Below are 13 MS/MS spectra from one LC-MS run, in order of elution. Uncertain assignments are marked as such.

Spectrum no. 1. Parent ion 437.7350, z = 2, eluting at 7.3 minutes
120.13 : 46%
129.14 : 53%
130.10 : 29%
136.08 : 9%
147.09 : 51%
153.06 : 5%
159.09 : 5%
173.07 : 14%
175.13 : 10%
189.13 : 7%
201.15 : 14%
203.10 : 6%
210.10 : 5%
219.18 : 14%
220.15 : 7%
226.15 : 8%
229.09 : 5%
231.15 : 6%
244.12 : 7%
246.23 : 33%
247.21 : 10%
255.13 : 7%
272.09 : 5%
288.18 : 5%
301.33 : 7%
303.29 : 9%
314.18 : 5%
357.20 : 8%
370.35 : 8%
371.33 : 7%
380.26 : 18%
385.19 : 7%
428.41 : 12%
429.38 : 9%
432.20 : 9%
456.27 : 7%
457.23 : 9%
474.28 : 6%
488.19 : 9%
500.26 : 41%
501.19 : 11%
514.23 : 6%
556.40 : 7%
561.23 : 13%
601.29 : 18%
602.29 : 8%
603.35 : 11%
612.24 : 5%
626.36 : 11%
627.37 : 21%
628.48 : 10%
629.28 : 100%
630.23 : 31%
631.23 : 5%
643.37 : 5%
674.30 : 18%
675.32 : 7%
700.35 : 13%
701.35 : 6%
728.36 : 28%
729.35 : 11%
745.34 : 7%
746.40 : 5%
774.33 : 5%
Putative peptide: EALEQ[Deamidated]RK
Conf.: 0.90
Measured neutral mass: 873.455 Da
Ions assigned:
mz,ion
129.14,y1-H2O
147.09,y1
728.36,b6
674.30,y5
173.07,a2
201.15,b2
561.23,y4
700.35,a6
729.35,b6 isotope
432.20,y3
303.29,y2
675.32,y5 isotope
745.34,y6
314.18,b3

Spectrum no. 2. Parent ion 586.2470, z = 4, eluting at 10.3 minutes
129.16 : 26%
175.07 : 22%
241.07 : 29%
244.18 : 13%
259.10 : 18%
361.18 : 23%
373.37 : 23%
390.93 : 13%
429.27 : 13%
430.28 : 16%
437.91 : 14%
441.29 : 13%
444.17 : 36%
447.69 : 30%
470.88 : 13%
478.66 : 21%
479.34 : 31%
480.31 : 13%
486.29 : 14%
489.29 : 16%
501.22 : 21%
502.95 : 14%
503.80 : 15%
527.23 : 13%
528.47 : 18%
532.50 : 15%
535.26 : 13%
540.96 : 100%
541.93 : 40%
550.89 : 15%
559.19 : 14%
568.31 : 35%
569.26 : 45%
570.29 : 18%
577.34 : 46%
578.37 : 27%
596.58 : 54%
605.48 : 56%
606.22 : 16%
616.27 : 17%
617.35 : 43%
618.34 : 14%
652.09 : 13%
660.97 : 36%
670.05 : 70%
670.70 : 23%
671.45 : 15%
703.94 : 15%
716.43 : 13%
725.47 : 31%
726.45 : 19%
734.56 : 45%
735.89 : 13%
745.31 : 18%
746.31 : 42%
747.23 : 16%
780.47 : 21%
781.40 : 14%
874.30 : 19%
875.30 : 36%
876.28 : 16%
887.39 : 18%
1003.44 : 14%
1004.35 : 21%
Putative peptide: SQ[Deamidated]REDEEEEEGENYQKGER
Conf.: 0.60
Other contenders: SQREDEEEEEGEN[Deamidated]YQKGER 0.05; SQREDEEEEEGENYQ[Deamidated]KGER 0.05; SQREDEEEEEGENYQKGER via the M+1 peak 0.05
Measured neutral mass: 2340.959 Da
Ions assigned (top candidate):
mz,ion
540.96,y9++
670.05,y11++
605.48,y10++
734.56,y12++
617.35,y5
746.31,b6
875.30,b7
447.69,y7++
361.18,y3
175.07,y1
780.47,y6
1004.35,b8
747.23,b6 isotope
489.29,y4
876.28,b7 isotope
618.34,y5 isotope
502.95,b8++
390.93,y6++

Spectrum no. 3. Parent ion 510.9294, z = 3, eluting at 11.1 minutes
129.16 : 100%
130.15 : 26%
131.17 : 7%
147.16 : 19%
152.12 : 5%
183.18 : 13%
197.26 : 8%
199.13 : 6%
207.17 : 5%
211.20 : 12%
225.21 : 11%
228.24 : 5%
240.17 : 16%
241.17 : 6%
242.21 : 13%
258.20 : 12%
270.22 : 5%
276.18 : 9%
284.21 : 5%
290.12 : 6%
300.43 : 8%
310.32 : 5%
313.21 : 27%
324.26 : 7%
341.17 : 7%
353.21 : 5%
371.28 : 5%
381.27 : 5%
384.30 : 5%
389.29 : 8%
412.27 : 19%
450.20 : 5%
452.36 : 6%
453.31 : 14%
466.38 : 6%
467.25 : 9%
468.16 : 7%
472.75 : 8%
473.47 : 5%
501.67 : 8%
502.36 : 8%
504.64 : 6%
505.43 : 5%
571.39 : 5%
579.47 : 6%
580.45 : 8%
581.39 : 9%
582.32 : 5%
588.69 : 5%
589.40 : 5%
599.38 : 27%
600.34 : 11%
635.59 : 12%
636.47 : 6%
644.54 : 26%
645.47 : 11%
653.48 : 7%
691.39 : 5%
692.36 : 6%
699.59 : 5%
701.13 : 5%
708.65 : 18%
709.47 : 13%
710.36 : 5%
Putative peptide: QEDILNGKENEIK via the M+1 peak
Conf.: 0.30
Other contenders: QEDILNGKEN[Deamidated]EIK 0.25; QEDILN[Deamidated]GKENEIK 0.15
Measured neutral mass: 1529.766 Da (M+1 peak)
Ions assigned (top candidate):
mz,ion
129.16,y1-H2O
599.38,b5
147.16,y1
240.17,b2-H2O
242.21,y2-H2O
258.20,b2
600.34,b5 isotope
581.39,b5-H2O
389.29,y3
579.47,y10++
466.38,y8++
371.28,y3-H2O

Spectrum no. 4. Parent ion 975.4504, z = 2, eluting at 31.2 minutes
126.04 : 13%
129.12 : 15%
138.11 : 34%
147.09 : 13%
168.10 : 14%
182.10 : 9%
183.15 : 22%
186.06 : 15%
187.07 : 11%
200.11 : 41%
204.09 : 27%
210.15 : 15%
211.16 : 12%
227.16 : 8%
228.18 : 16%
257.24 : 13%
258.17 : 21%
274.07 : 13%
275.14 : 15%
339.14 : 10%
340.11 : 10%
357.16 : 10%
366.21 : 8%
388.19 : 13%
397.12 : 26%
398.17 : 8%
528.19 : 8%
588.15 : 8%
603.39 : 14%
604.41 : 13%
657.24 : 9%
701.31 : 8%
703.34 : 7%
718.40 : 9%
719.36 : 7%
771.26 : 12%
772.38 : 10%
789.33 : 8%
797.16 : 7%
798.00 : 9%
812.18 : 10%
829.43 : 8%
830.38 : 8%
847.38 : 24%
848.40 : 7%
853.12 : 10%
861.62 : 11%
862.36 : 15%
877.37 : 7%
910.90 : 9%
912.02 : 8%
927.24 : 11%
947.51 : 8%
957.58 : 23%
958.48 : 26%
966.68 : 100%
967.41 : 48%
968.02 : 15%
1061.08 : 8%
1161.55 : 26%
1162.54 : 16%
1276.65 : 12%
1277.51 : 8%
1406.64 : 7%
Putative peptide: QVEGMEDWKQDSQ[Deamidated]LQK
Conf.: 0.95
Measured neutral mass: 1948.886 Da
Ions assigned:
mz,ion
966.68,precursor-H2O++
967.41,precursor-NH3++
200.11,a2
958.48,y8-NH3
1161.55,y9
397.12,b4-NH3
847.38,y7
258.17,y2-NH3
1162.54,y9 isotope
228.18,b2
210.15,b2-H2O
275.14,y2
862.36,y14++
129.12,y1-H2O
388.19,y3
147.09,y1
1276.65,y10
771.26,b7-H2O
339.14,b3-H2O
357.16,b3
657.24,b6-NH3
1277.51,y10 isotope
701.31,y6-H2O
528.19,b5-NH3
829.43,y7-H2O or b14-H2O++
789.33,b7
947.51,a8
398.17,b4-NH3 isotope
797.16,y13++
848.40,y7 isotope
703.34,y11++
719.36,y6

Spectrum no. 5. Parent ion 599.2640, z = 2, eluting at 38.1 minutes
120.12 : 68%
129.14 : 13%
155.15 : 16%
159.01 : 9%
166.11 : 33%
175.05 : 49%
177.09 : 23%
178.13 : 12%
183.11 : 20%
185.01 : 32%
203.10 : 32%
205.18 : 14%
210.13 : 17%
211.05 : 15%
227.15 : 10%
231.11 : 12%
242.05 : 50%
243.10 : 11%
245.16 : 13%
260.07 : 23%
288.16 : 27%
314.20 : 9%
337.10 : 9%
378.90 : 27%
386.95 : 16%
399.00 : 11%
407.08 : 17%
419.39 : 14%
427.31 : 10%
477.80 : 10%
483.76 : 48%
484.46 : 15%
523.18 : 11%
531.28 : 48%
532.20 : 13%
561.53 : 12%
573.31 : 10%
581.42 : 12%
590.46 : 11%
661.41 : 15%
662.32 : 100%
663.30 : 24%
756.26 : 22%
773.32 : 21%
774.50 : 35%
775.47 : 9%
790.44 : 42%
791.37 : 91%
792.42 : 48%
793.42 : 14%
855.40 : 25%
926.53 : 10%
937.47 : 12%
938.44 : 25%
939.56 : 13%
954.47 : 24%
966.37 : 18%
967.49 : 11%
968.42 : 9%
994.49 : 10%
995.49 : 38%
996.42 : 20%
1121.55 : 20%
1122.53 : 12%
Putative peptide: DSGFQ[Deamidated]MNQ[Deamidated]LR
Conf.: 0.55
Other contenders: DSGFQ[Deamidated]MN[Deamidated]QLR 0.35; DSGFQMN[Deamidated]Q[Deamidated]LR 0.10
The doubt is over which residue is modified.
Measured neutral mass: 1196.513 Da
Ions assigned (top candidate):
mz,ion
662.32,y5
791.37,y6
120.12,imm. F
242.05,b3-H2O
175.05,a2 or y1
531.28,y4
792.42,y6 isotope
995.49,y8
185.01,b2-H2O
203.10,b2
288.16,y2
938.44,y7
663.30,y5 isotope
260.07,b3
996.42,y8 isotope
407.08,b4
532.20,y4 isotope
939.56,y7 isotope
590.46,precursor-H2O++

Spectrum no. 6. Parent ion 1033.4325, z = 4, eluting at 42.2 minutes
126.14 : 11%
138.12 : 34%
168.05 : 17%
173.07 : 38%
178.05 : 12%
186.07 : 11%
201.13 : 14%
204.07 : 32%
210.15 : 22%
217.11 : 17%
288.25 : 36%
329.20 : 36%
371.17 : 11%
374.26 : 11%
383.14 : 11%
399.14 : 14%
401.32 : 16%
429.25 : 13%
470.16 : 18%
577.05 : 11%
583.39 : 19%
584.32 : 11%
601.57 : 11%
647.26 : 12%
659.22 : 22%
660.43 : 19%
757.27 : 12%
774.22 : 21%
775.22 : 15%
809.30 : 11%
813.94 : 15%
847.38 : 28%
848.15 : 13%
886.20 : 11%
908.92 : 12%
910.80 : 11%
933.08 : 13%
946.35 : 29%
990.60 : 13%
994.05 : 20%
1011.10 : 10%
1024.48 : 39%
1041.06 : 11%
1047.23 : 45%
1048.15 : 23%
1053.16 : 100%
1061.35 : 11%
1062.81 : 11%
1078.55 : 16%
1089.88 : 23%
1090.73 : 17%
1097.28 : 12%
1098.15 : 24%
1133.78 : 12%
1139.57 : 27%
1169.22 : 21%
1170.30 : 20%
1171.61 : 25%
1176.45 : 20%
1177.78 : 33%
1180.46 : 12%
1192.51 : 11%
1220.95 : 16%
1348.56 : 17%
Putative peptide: TVSEALLMEPTDDGNTTPRNHGVDDDGDDDGDDGGTDGPR via the M+2 peak
Conf.: 0.70
Other contenders: TVSEALLMEPTDDGNTTPRN[Deamidated]HGVDDDGDDDGDDGGTDGPR via the M+1 peak 0.10; TVSEALLMEPTDDGN[Deamidated]TTPRNHGVDDDGDDDGDDGGTDGPR via the M+1 peak 0.10
A deamidated peptide is hard to tell from a heavier isotope of the unmodified one.
Measured neutral mass: 4129.701 Da (M+2 peak)
Ions assigned (top candidate):
mz,ion
173.07,a2
329.20,y3
288.25,b3
1177.78,y23++
946.35,y10
659.22,y7
774.22,y8
1169.22,b22++
994.05,y20++
1176.45,y12
583.39,b6-H2O
470.16,b5-H2O
1348.56,y14
201.13,b2
399.14,b4-H2O
757.27,y8-NH3
1061.35,y11

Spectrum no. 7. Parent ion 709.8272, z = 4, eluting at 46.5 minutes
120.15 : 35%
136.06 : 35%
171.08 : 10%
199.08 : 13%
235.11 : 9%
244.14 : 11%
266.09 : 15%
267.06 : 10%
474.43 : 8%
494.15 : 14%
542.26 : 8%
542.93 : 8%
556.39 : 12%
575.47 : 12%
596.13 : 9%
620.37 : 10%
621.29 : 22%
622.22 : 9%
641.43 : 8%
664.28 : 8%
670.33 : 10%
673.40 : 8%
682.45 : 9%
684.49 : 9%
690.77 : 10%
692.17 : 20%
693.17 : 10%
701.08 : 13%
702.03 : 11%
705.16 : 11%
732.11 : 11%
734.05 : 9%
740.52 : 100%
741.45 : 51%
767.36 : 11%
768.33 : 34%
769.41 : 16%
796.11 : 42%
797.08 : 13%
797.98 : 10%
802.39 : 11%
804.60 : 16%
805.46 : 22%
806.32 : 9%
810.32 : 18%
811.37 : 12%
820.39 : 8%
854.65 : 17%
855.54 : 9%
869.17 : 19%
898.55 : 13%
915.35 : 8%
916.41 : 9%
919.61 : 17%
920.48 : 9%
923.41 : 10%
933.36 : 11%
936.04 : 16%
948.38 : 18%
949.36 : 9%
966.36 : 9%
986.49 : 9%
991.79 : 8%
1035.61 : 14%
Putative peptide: HQPQ[Deamidated]EFPTYVEPTNDEIC[Carbamidomethyl]EAFRK
Conf.: 0.65
Other contenders: HQ[Deamidated]PQEFPTYVEPTNDEIC[Carbamidomethyl]EAFRK 0.30
The doubt is over which residue is modified.
Measured neutral mass: 2835.280 Da
Ions assigned (top candidate):
mz,ion
740.52,y12++
796.11,y13-H2O++
136.06,imm. Y
120.15,imm. F
768.33,b6
621.29,b5
692.17,y11++
810.32,y6
948.38,b8-H2O or b16-H2O++
854.65,y14++
936.04,y15++
769.41,b6 isotope
266.09,b2
494.15,y12+++
923.41,y7
622.22,b5 isotope
966.36,b8
986.49,y16++
641.43,y10++

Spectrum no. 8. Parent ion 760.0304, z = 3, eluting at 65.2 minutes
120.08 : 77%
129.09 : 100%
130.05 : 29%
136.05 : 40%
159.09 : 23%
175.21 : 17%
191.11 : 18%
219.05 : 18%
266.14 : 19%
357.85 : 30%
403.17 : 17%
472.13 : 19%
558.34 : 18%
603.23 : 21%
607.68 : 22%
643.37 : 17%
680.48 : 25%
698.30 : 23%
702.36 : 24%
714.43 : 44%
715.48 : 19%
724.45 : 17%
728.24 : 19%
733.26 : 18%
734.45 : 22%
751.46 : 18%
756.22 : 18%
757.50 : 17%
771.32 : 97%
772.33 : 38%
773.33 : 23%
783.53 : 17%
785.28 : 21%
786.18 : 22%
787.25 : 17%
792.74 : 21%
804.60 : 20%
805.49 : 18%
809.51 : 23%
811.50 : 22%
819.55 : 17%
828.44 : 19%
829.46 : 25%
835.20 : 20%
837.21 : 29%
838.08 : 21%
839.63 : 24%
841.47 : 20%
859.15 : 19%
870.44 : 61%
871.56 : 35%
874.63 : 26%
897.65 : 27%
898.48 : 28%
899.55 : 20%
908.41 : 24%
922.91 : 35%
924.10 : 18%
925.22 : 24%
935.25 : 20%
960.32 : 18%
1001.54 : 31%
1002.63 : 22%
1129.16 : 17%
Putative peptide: no reliable match
Measured neutral mass: 2277.069 Da

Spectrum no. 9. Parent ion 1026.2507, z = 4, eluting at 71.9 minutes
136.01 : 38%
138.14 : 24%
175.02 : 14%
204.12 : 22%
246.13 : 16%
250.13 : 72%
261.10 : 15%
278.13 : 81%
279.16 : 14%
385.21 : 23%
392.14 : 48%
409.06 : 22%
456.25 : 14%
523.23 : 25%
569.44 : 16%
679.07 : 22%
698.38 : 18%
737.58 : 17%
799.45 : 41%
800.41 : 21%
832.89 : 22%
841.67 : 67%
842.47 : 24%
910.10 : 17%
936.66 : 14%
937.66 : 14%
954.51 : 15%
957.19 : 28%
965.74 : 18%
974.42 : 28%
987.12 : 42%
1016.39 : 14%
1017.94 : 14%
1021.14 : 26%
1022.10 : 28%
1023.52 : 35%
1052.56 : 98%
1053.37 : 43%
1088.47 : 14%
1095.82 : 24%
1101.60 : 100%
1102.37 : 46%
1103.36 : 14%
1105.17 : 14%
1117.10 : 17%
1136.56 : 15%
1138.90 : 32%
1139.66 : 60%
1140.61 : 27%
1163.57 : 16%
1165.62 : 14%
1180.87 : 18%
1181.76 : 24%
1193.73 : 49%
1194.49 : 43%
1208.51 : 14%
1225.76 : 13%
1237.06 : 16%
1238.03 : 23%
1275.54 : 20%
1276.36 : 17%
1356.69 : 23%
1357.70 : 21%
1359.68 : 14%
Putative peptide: NYNMYIFPVHWQFGQ[Deamidated]LDQHPIDGYLSHTELAPLR via the M+1 peak
Conf.: 0.50
Other contenders: NYNMYIFPVHWQ[Deamidated]FGQLDQHPIDGYLSHTELAPLR via the M+1 peak 0.40
Measured neutral mass: 4100.974 Da (M+1 peak)
Ions assigned (top candidate):
mz,ion
1101.60,y28+++ or b27+++
1052.56,y27+++
278.13,b2
250.13,a2
841.67,y15++
1139.66,y29+++
1193.73,y30+++
392.14,b3
987.12,y25+++
799.45,y7
136.01,imm. Y
1023.52,y9
974.42,y17++
523.23,b4
385.21,y3
1356.69,y12
679.07,y12++
800.41,y7 isotope
1357.70,y12 isotope
1275.54,y32+++
698.38,y6
910.10,y16++ or b22-H2O+++
569.44,y5
261.10,b2-NH3
1136.56,y10
456.25,y4
936.66,y8
175.02,y1
1088.47,y19++

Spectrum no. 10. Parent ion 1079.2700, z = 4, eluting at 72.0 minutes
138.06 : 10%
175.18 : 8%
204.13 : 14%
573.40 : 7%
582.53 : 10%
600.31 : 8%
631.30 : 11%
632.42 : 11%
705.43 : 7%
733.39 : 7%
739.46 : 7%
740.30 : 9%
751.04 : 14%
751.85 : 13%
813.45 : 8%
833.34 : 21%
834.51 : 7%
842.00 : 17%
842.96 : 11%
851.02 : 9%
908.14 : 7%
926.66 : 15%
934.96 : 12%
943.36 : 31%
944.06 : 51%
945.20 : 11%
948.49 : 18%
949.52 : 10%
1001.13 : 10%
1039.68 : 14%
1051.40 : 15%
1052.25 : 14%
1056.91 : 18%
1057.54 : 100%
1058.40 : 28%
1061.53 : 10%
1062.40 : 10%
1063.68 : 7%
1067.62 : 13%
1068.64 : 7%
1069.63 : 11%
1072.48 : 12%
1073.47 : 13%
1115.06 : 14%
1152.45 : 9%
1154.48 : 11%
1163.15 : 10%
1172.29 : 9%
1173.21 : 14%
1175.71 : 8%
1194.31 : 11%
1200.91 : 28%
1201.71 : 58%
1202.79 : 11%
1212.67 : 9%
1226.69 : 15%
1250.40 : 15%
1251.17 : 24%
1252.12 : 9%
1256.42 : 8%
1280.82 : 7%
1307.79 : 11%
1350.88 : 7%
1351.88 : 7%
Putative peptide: MSDEIVHNLDGC[Carbamidomethyl]EISLVGDDLDPERESLLLDTTSLQQR via the M+1 peak
Conf.: 0.75
Other contenders: MSDEIVHNLDGC[Carbamidomethyl]EISLVGDDLDPERESLLLDTTSLQQ[Deamidated]R 0.05
Measured neutral mass: 4313.051 Da (M+1 peak)
Ions assigned (top candidate):
mz,ion
1057.54,y18++
943.36,y16++
833.34,y7
948.49,y8
926.66,b8
1115.06,y19++
1039.68,b9
751.04,b13++
1154.48,b10
631.30,y5
1061.53,y9
949.52,y8 isotope
1001.13,y17++
851.02,b15++
175.18,y1
1350.88,y24++
834.51,y7 isotope

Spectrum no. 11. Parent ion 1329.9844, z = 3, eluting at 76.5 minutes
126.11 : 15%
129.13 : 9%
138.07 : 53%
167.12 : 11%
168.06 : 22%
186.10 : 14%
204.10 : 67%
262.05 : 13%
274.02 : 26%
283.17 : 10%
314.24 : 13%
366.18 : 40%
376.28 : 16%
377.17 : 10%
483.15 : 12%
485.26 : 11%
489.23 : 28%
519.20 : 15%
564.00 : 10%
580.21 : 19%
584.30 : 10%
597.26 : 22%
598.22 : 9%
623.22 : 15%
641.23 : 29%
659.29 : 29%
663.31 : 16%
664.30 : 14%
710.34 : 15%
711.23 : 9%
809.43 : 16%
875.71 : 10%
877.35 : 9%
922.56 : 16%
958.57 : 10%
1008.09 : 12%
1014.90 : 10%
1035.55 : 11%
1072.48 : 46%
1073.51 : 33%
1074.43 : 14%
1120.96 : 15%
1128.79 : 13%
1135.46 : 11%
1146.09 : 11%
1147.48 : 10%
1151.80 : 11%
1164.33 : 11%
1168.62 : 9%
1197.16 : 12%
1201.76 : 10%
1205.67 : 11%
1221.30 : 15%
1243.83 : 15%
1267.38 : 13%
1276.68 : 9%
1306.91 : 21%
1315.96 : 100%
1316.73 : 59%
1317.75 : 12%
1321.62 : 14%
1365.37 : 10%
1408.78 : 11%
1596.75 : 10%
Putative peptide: SSGTGQ[Deamidated]GTPFSYSVPGQANEIVLLEAGHEPMELLINDK via the M+1 peak
Conf.: 0.85
Measured neutral mass: 3986.931 Da (M+1 peak)
Ions assigned:
mz,ion
1315.96,y24++
204.10,a3
1072.48,y9
1073.51,y9 isotope
659.29,b8-H2O
489.23,y4
376.28,y3
519.20,b6
1321.62,y11-NH3
1267.38,y23++
262.05,y2
1408.78,y26++
1365.37,y25++
1201.76,y10
958.57,y8-NH3
584.30,y5-H2O
129.13,y1-H2O

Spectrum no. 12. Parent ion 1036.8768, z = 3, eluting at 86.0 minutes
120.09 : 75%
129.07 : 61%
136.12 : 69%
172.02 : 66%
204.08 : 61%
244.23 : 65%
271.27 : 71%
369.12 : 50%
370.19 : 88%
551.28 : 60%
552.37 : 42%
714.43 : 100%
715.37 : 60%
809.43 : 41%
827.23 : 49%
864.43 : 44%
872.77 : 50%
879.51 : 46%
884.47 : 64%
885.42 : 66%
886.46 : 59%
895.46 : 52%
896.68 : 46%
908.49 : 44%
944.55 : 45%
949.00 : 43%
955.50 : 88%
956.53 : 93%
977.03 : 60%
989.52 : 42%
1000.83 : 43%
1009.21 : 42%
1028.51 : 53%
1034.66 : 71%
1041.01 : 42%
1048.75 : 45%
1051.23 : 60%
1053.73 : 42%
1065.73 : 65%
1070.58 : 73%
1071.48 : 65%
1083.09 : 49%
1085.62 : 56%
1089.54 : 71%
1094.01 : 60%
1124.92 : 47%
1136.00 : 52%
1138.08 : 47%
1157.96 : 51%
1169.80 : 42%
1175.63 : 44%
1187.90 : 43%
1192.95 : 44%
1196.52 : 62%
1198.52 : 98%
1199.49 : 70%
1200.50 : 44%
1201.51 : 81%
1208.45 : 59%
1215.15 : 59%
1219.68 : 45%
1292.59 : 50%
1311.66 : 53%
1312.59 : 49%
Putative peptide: GNVVVTNIAQLVIYNAQLQDAGIYTCTAR
Conf.: 0.90
Measured neutral mass: 3107.609 Da
Ions assigned:
mz,ion
714.43,y6
1198.52,y11
956.53,b18++
370.19,b4
955.50,y9
1070.58,y10
271.27,b3
1199.49,y11 isotope
136.12,imm. Y
172.02,b2
884.47,y8
551.28,y5
715.37,y6 isotope
1311.66,y12
1312.59,y12 isotope
1000.83,y18++

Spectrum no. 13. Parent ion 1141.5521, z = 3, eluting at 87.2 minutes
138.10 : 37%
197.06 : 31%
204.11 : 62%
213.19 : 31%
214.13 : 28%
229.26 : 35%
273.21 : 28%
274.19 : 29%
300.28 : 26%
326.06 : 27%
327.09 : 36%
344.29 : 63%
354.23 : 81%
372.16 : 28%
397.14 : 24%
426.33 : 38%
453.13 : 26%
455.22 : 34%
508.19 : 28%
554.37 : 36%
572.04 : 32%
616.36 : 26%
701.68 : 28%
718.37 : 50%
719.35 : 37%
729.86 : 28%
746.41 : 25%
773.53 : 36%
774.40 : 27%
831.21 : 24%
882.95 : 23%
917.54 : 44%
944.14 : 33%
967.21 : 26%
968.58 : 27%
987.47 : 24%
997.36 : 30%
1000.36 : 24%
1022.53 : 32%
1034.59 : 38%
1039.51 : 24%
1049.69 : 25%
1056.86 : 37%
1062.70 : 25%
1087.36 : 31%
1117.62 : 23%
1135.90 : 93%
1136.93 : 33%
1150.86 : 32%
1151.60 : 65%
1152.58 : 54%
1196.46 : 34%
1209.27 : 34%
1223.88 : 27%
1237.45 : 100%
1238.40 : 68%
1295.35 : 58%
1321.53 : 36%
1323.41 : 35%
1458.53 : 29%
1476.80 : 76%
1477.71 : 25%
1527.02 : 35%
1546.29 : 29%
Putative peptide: GTGGVVTDFDGDGMLDLILSHGESMAQPLSVFR via the M+1 peak
Conf.: 0.35
Measured neutral mass: 3421.634 Da (M+1 peak)
Ions assigned:
mz,ion
1237.45,y23++
718.37,y6
917.54,y8
1056.86,y19++
1321.53,y12
773.53,y14++
1150.86,y21++
1458.53,y13
372.16,b5
273.21,b4
508.19,y4
729.86,y13++
453.13,b6-H2O
1000.36,y18++
1117.62,y10-H2O

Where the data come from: Species: Homo sapiens. CSF (1 mL) taken before anesthetic administration, centrifuged within one hour, stored at -80 °C; label-free LC-MS/MS on an Orbitrap Fusion Lumos. Proteins were digested with trypsin. Spectra from Orbitrap Fusion Lumos, fragmentation method HCD. Fragments were measured at unit resolution, so match them within 0.5 m/z.